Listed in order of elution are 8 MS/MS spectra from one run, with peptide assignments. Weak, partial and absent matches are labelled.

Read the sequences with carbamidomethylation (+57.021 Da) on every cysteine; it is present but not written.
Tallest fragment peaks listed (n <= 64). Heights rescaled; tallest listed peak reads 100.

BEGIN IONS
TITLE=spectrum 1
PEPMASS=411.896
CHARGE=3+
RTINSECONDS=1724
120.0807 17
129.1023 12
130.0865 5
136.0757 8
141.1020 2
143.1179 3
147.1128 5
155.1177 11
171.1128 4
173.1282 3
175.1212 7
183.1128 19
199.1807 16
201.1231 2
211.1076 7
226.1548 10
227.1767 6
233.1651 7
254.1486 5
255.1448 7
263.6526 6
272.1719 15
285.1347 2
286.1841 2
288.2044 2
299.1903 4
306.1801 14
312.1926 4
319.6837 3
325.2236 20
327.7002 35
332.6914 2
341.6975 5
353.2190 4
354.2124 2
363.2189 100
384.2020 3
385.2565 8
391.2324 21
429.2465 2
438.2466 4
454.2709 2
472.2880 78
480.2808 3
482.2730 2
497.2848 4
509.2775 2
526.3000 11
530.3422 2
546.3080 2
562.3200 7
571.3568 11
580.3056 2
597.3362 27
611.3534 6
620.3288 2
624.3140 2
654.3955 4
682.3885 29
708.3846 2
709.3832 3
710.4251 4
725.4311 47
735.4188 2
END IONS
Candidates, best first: {"HFVLLDAPGHK": "fairly high"}
Assigned peaks:
  120.0807 immonium F
  129.1023 y1-H2O
  130.0865 y1-NH3
  147.1128 y1
  255.1448 y5++
  285.1347 b2
  384.2020 b3
  438.2466 y4
  497.2848 b4
  509.2775 y5
  624.3140 y6

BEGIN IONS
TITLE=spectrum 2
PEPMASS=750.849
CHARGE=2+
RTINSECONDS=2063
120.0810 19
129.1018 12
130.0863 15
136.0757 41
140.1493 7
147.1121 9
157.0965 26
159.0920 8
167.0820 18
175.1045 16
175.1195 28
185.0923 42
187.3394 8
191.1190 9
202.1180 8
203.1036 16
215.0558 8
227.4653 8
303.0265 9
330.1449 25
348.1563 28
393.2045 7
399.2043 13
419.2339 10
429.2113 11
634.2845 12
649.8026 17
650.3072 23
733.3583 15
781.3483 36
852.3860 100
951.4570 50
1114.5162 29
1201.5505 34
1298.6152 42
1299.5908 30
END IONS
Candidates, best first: {"TTPSYVAFTDNER": "high"}
Assigned peaks:
  120.0810 immonium F
  136.0757 immonium Y
  175.1195 y1
  185.0923 b2-H2O
  203.1036 b2
  330.1449 internal-PSY-H2O
  348.1563 internal-PSY
  634.2845 y5
  649.8026 y11++
  650.3072 y11++ iso1
  781.3483 y6
  852.3860 y7
  951.4570 y8
  1114.5162 y9
  1201.5505 y10
  1298.6152 y11

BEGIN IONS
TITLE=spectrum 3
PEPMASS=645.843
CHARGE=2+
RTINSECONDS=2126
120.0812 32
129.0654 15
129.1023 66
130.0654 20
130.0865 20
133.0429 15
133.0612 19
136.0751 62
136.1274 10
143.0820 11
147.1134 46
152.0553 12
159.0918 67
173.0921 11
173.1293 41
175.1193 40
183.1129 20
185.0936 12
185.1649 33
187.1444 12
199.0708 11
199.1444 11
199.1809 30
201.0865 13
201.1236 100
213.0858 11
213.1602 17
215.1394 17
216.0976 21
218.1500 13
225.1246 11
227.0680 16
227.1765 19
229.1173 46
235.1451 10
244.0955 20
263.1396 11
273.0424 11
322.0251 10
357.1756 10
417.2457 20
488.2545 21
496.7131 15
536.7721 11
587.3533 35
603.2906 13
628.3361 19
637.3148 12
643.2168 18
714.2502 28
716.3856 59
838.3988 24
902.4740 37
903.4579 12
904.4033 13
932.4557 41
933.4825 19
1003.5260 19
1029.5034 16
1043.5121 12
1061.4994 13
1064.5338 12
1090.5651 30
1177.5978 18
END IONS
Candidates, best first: {"LSSTWEGIQAAK": "high"}
Assigned peaks:
  129.1023 y1-H2O
  130.0865 y1-NH3
  147.1134 y1
  159.0918 immonium W
  173.1293 a2
  183.1129 b2-H2O
  201.1236 b2
  218.1500 y2
  417.2457 y4
  536.7721 y10-H2O++
  587.3533 y6
  716.3856 y7
  902.4740 y8
  1003.5260 y9
  1090.5651 y10
  1177.5978 y11

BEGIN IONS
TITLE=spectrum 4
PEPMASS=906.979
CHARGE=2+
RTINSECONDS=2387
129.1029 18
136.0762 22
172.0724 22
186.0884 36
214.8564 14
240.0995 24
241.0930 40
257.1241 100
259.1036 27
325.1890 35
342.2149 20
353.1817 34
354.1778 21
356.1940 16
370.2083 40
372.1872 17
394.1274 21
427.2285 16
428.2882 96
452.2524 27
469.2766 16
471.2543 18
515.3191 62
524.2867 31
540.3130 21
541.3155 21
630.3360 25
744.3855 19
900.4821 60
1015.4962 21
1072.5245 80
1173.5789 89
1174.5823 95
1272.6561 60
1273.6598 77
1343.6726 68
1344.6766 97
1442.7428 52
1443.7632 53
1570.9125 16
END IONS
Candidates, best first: unassigned

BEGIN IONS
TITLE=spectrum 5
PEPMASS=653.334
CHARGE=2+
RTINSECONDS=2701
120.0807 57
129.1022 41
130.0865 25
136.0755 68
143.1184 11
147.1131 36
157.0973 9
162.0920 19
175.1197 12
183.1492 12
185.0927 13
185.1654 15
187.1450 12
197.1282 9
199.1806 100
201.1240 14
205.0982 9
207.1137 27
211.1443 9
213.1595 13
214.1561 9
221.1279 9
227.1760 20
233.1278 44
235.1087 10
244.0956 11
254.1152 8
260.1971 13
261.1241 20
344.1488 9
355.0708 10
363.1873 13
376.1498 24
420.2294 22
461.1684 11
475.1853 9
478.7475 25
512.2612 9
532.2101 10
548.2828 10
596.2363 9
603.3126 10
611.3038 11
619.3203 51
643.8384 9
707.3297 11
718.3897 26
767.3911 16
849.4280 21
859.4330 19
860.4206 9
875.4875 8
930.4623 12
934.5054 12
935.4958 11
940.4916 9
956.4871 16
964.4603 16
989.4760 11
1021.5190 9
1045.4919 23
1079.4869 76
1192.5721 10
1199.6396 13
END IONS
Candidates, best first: {"LIDDMVAQCLK": "high"}
Assigned peaks:
  129.1022 y1-H2O
  130.0865 y1-NH3
  147.1131 y1
  199.1806 a2
  227.1760 b2
  260.1971 y2
  420.2294 y3
  461.1684 internal-DDMV
  475.1853 internal-IDDM
  548.2828 y4
  619.3203 y5
  718.3897 y6
  849.4280 y7
  964.4603 y8
  1079.4869 y9
  1192.5721 y10

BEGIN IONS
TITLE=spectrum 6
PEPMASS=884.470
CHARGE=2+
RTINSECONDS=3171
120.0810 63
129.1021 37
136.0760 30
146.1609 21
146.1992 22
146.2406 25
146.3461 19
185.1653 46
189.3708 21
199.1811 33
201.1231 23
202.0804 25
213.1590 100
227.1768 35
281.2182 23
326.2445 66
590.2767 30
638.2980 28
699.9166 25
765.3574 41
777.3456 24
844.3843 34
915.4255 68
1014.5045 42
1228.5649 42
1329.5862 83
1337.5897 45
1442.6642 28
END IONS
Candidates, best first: {"VILIGEEVAQYDGAYK": "fairly high"}
Assigned peaks:
  129.1021 y1-H2O
  136.0760 immonium Y
  185.1653 a2
  199.1811 internal-IL-CO
  213.1590 b2
  227.1768 internal-IL
  326.2445 b3
  844.3843 y7
  915.4255 y8
  1014.5045 y9
  1329.5862 y12
  1442.6642 y13

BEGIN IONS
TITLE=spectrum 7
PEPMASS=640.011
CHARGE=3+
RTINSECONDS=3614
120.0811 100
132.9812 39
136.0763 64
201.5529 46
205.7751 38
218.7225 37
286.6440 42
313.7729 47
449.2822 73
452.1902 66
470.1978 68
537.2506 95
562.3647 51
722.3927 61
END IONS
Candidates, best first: {"HVLVILTDMSSYAEALR": "low"}
Assigned peaks:
  136.0763 immonium Y
  449.2822 b4
  562.3647 b5
  722.3927 y6

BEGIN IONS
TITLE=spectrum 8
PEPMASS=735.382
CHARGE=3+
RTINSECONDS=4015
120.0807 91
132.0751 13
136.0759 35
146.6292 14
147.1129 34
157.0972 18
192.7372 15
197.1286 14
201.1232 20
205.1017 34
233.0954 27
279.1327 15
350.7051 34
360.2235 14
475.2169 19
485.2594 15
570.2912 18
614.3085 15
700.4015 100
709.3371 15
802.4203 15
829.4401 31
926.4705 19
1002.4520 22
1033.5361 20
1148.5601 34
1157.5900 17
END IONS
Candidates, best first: {"TMLELLNQLDGFEPTQNIK": "fairly high"}
Assigned peaks:
  120.0807 immonium F
  147.1129 y1
  205.1017 a2
  233.0954 b2
  350.7051 y6++
  475.2169 b4
  570.2912 b5-H2O
  700.4015 y6
  829.4401 y7
  926.4705 b8-NH3
  1033.5361 y9
  1148.5601 y10

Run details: Conditions of this sample: organism: Turritopsis sp; material: cyst; treatment: mechanical injury. The peptides result from digestion with trypsin. MS2 spectra: HCD, acquired on LTQ Orbitrap.